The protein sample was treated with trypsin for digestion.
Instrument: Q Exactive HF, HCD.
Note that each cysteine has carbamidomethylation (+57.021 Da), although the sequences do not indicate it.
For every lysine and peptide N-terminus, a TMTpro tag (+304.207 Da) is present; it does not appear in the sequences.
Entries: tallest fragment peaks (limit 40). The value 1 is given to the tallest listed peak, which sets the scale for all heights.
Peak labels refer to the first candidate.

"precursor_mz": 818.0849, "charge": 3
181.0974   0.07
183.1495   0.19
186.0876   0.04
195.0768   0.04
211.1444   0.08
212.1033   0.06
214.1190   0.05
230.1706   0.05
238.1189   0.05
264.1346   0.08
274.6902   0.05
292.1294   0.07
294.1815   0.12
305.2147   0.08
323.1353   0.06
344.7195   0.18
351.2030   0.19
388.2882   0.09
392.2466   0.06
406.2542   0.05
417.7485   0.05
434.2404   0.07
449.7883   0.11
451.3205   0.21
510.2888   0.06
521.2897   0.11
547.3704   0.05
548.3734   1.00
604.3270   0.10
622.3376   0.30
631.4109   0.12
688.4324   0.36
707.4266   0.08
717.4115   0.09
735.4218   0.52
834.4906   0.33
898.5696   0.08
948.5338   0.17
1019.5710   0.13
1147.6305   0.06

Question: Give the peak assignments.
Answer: y1 +K (451.3205), y2 +P (548.3734), y2++ (274.6902), b1 +S (392.2466), b2 +E (521.2897), b3 +T (622.3376), b4 +L (735.4218), b5 +V (834.4906), b6 +N (948.5338), b7 +A (1019.5710), b8 +Q (1147.6305), y3-H3PO4 (631.4109), y4-H3PO4 (688.4324), y4-H3PO4++ (344.7195), y6-H3PO4 (898.5696), y6-H3PO4++ (449.7883), b3-H2O (604.3270), b4-H2O (717.4115), a4 (707.4266), int. PL-CO (183.1495), int. NA (186.0876), int. PL (211.1444), int. VN (214.1190), tag ion (305.2147)

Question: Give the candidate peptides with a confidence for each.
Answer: {"SETLVNAQQT[Phospho]PLGT[Phospho]PK": "99%"}

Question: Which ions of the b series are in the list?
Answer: b1, b2, b3, b4, b5, b6, b7 and b8.

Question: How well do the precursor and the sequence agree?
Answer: That is an error of +0.8 ppm, since the calculated m/z is 818.0842.